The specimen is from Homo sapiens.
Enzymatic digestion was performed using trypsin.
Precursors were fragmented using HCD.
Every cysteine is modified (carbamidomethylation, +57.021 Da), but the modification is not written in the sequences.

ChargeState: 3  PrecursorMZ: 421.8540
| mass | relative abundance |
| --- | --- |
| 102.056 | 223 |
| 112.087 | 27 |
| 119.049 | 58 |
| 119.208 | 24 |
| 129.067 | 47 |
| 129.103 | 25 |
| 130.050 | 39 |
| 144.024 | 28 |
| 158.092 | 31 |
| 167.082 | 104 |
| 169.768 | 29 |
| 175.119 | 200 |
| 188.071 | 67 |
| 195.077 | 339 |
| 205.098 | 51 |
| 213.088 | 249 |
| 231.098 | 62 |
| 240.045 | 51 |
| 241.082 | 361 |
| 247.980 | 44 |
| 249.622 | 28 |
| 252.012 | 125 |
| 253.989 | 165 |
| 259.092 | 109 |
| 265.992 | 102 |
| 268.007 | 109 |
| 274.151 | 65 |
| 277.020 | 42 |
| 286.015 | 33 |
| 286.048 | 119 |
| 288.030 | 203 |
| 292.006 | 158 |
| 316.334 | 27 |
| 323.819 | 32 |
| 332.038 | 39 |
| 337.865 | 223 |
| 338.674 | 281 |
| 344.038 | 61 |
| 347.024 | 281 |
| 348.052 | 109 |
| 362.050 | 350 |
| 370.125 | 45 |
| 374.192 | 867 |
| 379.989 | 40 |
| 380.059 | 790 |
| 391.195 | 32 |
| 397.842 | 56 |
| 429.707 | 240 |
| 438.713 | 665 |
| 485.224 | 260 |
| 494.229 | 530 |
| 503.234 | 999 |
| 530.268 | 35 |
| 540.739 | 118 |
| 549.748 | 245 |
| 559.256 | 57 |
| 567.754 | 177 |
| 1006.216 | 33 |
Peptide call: EEEEAERSER
Posterior probability: 99%
Theoretical neutral mass: 1262.5375 Da; Mass error: +2.1 ppm; Share of listed intensity explained: 50%; Bond coverage: 8 of 9; Neutral mass: 1262.540 Da; Order not shown by the fragments: S8-E9
Annotated peaks: 102.056 is a1, 112.087 is imm R-NH3, 158.092 is y1-NH3, 175.119 is y1, 231.098 is a2, 241.082 is b2-H2O, 259.092 is b2, 274.151 is y4 2+, 338.674 is y5 2+, 370.125 is b3-H2O, 374.192 is y6 2+, 391.195 is y3, 429.707 is y7-H2O 2+, 438.713 is y7 2+, 494.229 is y8-H2O 2+, 503.234 is y8 2+, 530.268 is y4-NH3, 567.754 is y9 2+